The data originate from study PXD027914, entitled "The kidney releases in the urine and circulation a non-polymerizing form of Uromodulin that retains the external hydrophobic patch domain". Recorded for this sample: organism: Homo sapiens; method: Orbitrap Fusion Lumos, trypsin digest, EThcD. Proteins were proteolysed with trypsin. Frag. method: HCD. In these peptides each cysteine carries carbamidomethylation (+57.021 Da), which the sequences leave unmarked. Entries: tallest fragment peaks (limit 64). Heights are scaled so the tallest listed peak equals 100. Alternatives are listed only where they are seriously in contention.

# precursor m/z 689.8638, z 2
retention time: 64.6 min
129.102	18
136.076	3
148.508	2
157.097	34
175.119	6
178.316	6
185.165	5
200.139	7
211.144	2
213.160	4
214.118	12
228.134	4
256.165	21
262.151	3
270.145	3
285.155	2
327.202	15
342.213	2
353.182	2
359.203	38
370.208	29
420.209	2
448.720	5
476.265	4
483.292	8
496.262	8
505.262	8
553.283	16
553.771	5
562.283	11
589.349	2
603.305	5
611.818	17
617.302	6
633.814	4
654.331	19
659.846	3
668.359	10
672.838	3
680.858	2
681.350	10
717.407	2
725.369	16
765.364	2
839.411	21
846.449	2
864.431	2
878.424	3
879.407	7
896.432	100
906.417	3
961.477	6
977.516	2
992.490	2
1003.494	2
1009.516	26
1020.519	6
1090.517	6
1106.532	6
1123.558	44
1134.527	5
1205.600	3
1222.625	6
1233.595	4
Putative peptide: (+43.01)-LVNLGNATGHPSR
Estimated probability: 75%
Labelled peaks: [(129.102, "a1"), (157.097, "b1"), (175.119, "y1"), (200.139, "NL-CO internal"), (214.118, "VN internal"), (228.134, "NL internal"), (256.165, "b2"), (262.151, "y2"), (285.155, "NLG internal"), (327.202, "VNL internal"), (342.213, "a3"), (353.182, "b3-NH3"), (359.203, "y3"), (370.208, "b3"), (420.209, "y8(2+)"), (448.720, "y9(2+)"), (483.292, "b4"), (496.262, "y4"), (505.262, "y10(2+)"), (553.283, "y5"), (553.771, "y11-NH3(2+)"), (562.283, "y11(2+)"), (603.305, "y12-NH3(2+)"), (611.818, "y12(2+)"), (654.331, "y6"), (680.858, "p-H2O(2+)"), (681.350, "p-NH3(2+)"), (725.369, "y7"), (839.411, "y8"), (878.424, "y9-H2O"), (879.407, "y9-NH3"), (896.432, "y9"), (992.490, "y10-NH3"), (1003.494, "b10-NH3"), (1009.516, "y10"), (1020.519, "b10"), (1106.532, "y11-NH3"), (1123.558, "y11"), (1205.600, "y12-NH3"), (1222.625, "y12")]